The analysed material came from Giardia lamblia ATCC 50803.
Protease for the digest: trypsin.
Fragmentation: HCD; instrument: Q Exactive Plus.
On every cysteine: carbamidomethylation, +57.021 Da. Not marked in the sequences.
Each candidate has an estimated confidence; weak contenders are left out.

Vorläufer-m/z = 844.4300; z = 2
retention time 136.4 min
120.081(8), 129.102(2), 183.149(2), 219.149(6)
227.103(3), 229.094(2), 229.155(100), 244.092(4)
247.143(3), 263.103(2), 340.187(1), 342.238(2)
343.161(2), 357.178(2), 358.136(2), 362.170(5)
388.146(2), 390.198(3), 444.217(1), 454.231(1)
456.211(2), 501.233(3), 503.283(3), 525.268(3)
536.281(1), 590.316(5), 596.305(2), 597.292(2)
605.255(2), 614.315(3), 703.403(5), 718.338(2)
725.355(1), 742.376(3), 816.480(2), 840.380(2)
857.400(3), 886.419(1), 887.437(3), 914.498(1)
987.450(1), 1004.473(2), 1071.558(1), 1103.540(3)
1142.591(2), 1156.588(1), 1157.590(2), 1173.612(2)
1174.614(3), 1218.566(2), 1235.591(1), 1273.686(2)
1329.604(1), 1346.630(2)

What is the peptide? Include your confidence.
TGNDLLQDFVDQIPL
Certainty: 99%
Next best: none in contention

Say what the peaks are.
mz,ion
120.081,imm(F)
219.149,internal-FV-CO
229.155,y2
244.092,internal-QD
247.143,internal-FV
263.103,internal-DF
342.238,y3
343.161,internal-NDL
357.178,internal-LQD
362.170,internal-DFV
388.146,b4
454.231,internal-DQIP
501.233,b5
596.305,b6-H2O
597.292,b6-NH3
614.315,b6
725.355,b7-NH3
742.376,b7
840.380,b8-NH3
857.400,b8
987.450,b9-NH3
1004.473,b9
1103.540,b10
1218.566,b11
1329.604,b12-NH3
1346.630,b12

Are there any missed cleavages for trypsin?
No.